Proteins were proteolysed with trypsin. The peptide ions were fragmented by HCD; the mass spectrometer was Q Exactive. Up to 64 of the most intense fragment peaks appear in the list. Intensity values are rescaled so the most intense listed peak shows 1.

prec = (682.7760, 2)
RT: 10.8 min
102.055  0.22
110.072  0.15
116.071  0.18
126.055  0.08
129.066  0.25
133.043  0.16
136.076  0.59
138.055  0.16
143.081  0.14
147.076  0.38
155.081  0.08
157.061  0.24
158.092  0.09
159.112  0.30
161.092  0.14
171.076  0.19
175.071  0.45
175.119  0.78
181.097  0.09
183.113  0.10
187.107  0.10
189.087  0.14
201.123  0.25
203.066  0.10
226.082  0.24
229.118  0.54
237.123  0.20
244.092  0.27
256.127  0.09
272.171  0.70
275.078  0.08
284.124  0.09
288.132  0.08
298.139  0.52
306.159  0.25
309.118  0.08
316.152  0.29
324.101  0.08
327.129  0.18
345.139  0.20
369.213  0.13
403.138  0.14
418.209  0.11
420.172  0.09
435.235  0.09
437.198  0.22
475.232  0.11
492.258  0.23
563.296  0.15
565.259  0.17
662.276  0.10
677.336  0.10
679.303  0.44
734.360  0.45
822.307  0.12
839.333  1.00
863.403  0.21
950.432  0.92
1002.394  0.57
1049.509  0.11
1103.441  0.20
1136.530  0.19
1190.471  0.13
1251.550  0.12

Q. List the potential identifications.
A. SSSTYC[+57.0215]NQMMR (99%)

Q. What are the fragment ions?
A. 133.043 (immonium C(cam)); 136.076 (immonium Y); 147.076 (a2); 157.061 (b2-H2O); 158.092 (y1-NH3); 161.092 (internal ST-CO); 171.076 (internal ST-H2O); 175.071 (b2); 175.119 (y1); 189.087 (internal ST); 244.092 (b3-H2O); 275.078 (internal C[+57.0215]N); 306.159 (y2); 324.101 (internal YC[+57.0215]); 345.139 (b4-H2O); 403.138 (internal C[+57.0215]NQ); 420.172 (y6++); 437.198 (y3); 565.259 (y4); 662.276 (y5-NH3); 679.303 (y5); 822.307 (y6-NH3); 839.333 (y6); 1002.394 (y7); 1103.441 (y8); 1190.471 (y9)